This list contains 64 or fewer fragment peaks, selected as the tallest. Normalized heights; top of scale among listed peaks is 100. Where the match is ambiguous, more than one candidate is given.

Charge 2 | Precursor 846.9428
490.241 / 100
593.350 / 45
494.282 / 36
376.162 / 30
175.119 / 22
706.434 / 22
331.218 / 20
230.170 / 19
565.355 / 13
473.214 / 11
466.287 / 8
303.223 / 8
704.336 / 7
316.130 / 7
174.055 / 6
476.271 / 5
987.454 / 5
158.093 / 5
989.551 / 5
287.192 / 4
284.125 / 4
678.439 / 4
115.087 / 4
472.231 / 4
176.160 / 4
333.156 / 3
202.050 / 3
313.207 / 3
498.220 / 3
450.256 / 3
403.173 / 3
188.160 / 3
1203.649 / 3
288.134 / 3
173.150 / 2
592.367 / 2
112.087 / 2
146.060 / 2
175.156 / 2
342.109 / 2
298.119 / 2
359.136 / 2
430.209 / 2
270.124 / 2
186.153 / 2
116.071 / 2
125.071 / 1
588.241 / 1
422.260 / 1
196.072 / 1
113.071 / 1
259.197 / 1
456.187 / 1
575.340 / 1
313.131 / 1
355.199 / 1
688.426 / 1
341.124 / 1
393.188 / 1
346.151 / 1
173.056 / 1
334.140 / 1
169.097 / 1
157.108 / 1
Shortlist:
1. [TMT6plex]-TYVLPADVDPW[Dioxidation]R - 90%
Elemental formula: C75[13C]4H118N17[15N]O23 | Bonds covered: 8 of 11 | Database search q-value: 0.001 | Protein match: Heat shock protein beta-2 (Hspb2, Q99PR8) | Protein's organism: Mus musculus | Neutral mass: 1691.871 Da | Residues whose order the peaks leave open: P5-D7, V8-D9
Matched peaks:
| m/z | ion |
|---|---|
| 490.241 | y3 |
| 593.350 | b3 |
| 494.282 | b2 |
| 376.162 | y2-NH3 |
| 175.119 | y1 |
| 706.434 | b4 |
| 331.218 | b1 |
| 230.170 | intact tag |
| 565.355 | a3 |
| 473.214 | y3-NH3 |
| 466.287 | a2 |
| 303.223 | a1 |
| 704.336 | y5 |
| 316.130 | int. PW[Dioxidation] |
| 476.271 | b2-H2O |
| 987.454 | y8 |
| 158.093 | y1-NH3 |
| 989.551 | b7 |
| 284.125 | int. PAD |
| 678.439 | a4 |
| 472.231 | y3-H2O |
| 498.220 | int. PADVD |
| 1203.649 | b9 |
| 288.134 | int. PW[Dioxidation]-CO |
| 112.087 | R-NH3 immonium |
| 588.241 | y4-NH3 |
| 575.340 | b3-H2O |
| 688.426 | b4-H2O |
| 393.188 | y2 |
| 169.097 | int. PA |
| 157.108 | y1-H2O |

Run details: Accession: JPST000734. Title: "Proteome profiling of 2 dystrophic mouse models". Sample from Mus musculus. The sample: strain: C57BL/6 background; material: tibialis anterior muscle; health: mixed: healthy and Duchenne muscular dystrophy models; time: 16 weeks of age; multiplexed genotypes: wild type, mdx, mdx52 (3 mice each); fraction: IEF fraction 29. The peptides result from digestion with trypsin. The spectra come from Q Exactive, and fragmentation was by HCD.